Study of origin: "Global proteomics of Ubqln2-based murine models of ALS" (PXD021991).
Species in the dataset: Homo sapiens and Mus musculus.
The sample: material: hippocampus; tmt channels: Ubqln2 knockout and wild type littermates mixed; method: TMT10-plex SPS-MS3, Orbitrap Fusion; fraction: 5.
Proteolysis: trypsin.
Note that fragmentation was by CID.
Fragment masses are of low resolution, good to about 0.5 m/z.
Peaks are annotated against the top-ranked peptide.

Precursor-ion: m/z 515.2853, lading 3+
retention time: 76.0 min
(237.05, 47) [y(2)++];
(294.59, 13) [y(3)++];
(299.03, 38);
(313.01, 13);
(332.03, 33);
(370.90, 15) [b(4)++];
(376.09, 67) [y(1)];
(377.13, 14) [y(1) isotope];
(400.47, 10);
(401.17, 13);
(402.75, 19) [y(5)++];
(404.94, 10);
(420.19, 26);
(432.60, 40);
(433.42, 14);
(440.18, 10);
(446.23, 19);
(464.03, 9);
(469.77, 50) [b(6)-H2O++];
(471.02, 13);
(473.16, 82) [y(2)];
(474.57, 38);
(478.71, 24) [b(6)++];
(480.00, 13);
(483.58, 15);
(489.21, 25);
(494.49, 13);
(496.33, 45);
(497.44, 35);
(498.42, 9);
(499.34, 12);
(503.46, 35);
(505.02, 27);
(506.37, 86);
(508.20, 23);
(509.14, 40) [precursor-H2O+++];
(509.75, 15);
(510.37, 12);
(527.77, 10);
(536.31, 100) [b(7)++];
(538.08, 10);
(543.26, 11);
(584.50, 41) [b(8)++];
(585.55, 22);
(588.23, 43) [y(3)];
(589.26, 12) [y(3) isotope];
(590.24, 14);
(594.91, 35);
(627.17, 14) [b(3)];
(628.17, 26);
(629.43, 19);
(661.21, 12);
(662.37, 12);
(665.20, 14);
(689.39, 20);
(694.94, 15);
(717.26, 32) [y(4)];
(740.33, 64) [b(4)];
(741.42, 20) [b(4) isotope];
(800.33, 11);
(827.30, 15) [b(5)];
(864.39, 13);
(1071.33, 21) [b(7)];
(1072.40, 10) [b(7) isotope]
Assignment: [+229.1629]-AYYISEDPK[+229.1629]
Reliability: very strong
Chemical formula: C66[13C]8H112N12[15N]2O21 | Calculated mass: 1542.8336 Da | Error: +0.3 ppm | Cleavages seen: 6 of 8 | Protein's organism: Mus musculus | Measured neutral mass: 1542.834 Da | Order taken from the database: A1-Y3